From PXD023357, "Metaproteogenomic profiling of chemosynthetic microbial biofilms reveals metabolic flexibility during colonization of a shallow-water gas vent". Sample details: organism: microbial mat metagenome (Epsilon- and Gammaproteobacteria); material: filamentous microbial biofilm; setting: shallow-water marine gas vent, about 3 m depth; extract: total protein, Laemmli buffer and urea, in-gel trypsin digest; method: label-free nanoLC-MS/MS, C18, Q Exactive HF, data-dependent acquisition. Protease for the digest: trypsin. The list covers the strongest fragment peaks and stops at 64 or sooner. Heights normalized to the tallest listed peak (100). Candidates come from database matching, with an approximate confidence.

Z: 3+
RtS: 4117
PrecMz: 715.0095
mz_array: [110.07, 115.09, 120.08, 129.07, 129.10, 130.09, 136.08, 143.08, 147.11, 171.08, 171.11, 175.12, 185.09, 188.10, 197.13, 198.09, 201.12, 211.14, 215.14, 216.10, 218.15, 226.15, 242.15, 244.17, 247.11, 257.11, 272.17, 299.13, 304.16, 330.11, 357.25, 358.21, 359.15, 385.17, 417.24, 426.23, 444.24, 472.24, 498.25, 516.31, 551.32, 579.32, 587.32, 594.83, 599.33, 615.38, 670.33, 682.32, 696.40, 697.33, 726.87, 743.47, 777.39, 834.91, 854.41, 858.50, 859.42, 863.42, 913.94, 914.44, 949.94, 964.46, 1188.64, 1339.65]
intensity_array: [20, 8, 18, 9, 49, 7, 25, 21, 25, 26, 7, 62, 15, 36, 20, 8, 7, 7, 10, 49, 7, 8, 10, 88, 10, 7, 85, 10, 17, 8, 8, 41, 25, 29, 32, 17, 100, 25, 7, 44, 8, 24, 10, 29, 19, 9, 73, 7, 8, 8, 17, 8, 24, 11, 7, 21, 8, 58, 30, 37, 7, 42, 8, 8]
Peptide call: NTTTGDTLC(+47.98)SDKDKVVLER
Probability correct: 0.90
Calculated monoisotopic mass: 2142.0110 Da; Mass error: -2.0 ppm; Order not fixed by the main ion series: N1-T2, D11-K12
Peak labels: y11(2+) (670.33); y1 (175.12); y15(2+) (863.42); b2 (216.10); y4 (516.31); y17(2+) (964.46); y16(2+) isotope (914.44); a2 (188.10); y3 (417.24); y16(2+) (913.94); y10(2+) (594.83); int. DKD (359.15); y13(2+) (777.39); y7 (858.50); int. TL-H2O (197.13); y2 (304.16); y12(2+) (726.87); y14(2+) (834.91); b3-H2O (299.13); int. TL (215.14); y5 (615.38); y11 (1339.65); y6 (743.47); b2-H2O (198.09); y10 (1188.64); y9(2+) (551.32); y15-H2O(2+) (854.41)